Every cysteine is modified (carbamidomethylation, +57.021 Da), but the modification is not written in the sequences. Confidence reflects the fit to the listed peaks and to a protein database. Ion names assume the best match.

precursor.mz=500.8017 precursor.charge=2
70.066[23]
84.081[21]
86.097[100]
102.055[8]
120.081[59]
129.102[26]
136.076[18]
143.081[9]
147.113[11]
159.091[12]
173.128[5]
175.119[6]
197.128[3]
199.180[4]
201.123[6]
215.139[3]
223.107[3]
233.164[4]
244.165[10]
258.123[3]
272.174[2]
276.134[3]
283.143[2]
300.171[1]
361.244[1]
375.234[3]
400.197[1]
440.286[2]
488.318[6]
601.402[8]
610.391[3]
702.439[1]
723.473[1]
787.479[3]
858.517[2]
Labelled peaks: 175.119 = y1 +R | 375.234 = y3 +LS | 488.318 = y4 +L | 601.402 = y5 +I | 787.479 = y6 +W | 858.517 = y7 +A | 143.081 = b2 +AA | 400.197 = b4 +AW | 86.097 = imm L/I | 159.091 = imm W
Peptide: AAAWILLSR (almost certain, 99%)
Precursor mass error: +2.3 ppm
Matched intensity: 40%
Bonds covered: 6 of 8
Measured neutral mass: 999.589 Da

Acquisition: Proteins were subjected to digestion with trypsin. The peptides were measured on Q Exactive HF.